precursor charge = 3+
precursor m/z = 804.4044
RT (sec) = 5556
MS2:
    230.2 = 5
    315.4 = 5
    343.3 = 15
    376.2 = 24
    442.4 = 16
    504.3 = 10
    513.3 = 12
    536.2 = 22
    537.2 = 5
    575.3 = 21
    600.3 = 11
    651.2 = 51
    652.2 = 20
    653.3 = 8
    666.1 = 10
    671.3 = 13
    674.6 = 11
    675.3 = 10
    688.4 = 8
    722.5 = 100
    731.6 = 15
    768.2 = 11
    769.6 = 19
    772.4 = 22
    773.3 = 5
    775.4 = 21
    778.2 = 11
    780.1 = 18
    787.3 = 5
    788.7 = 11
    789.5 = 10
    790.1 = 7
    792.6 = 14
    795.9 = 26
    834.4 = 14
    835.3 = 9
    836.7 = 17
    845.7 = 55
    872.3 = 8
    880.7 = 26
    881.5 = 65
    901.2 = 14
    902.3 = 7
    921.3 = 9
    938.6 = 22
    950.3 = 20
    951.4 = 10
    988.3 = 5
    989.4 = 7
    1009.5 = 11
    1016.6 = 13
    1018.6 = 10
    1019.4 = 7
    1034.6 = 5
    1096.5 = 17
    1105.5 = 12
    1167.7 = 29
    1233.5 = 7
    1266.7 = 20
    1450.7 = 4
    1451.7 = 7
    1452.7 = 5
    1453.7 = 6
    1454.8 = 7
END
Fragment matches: 376.2 is y1 +K(tmt); 536.2 is y2 +C(cam); 651.2 is y3 +D; 950.3 is y6 +DLA; 772.4 is b5; 901.2 is b6 +E; 988.3 is b7 +S; 731.6 is b12²⁺; 788.7 is b13²⁺ +D; 845.7 is b14²⁺ +L; 880.7 is b15²⁺ +A; 938.6 is b16²⁺ +D; 1018.6 is b17²⁺ +C(cam); 1009.5 is b17-H2O²⁺; 674.6 is b11²⁺ or y10-H2O²⁺; 722.5 is y4 or b12-H2O²⁺; 537.2 is y2 iso1; 652.2 is y3 iso1; 773.3 is b5 iso1; 902.3 is b6 iso1; 951.4 is y6 iso1
First choice: (tmt)-VNETVESGSDTLDLADC(cam)K(tmt) 99%
Theoretical neutral mass: 2410.1939 Da
Bonds covered: 9 of 17
Protein match: Leucine-rich repeat-containing protein 20 (Lrrc20, Q8CI70)
Taxon: Mus musculus
Precursor neutral mass: 2410.191 Da

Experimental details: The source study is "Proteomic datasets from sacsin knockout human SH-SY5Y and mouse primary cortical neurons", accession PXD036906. organism=Mus musculus. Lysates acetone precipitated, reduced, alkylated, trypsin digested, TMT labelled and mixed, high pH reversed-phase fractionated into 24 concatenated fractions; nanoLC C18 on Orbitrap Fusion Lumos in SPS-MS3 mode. enzyme=trypsin. These are CID spectra. Fragment m/z values are accurate only to about 0.5.